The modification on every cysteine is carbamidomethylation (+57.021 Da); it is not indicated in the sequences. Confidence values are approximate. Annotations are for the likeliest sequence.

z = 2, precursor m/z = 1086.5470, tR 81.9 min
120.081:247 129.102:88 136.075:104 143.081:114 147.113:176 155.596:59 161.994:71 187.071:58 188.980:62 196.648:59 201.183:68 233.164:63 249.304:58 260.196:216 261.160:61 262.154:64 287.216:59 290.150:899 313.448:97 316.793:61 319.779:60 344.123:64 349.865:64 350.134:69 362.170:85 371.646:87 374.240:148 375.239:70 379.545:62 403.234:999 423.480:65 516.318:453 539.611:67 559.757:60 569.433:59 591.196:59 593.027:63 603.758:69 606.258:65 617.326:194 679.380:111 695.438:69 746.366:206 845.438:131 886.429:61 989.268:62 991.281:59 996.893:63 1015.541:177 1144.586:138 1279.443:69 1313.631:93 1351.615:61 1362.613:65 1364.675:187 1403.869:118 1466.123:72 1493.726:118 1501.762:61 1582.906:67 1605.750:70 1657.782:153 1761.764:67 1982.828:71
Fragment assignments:
immonium F: 120.081
y1-H2O: 129.102
immonium Y: 136.075
b1: 143.081
y1: 147.113
int. EG: 187.071
int. FL-CO: 233.164
y2: 260.196
int. FL: 261.160
a2: 262.154
b2: 290.150
int. YEG: 350.134
y3: 374.240
a3: 375.239
b3: 403.234
b4: 516.318
y6: 617.326
b5: 679.380
y7: 746.366
y8: 845.438
y10: 1015.541
y11: 1144.586
y13: 1364.675
y14: 1493.726
Suggested sequence: [Carbamyl]-VFLIYEGYEGLVEGGENIK (0.99)
Modifications: carbamylation on the N-terminus | Chemical formula: C100H150N22O32 | Theoretical neutral mass: 2171.0787 Da | Mass error: +0.4 ppm | Explained intensity: 64% | Measured neutral mass: 2171.079 Da | Order not fixed by the main ion series: G7-Y8, G10-L11, G14-E16

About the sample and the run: This sample is of Homo sapiens origin. The sample: clinical group: histologically normal; time: adult; material: CD4+ T cells; extract: basic reversed-phase peptide fractionation; method: basic reversed-phase fractionation, LTQ Orbitrap Elite; fraction: 20. The digesting enzyme was trypsin. Note that fragmentation was by HCD.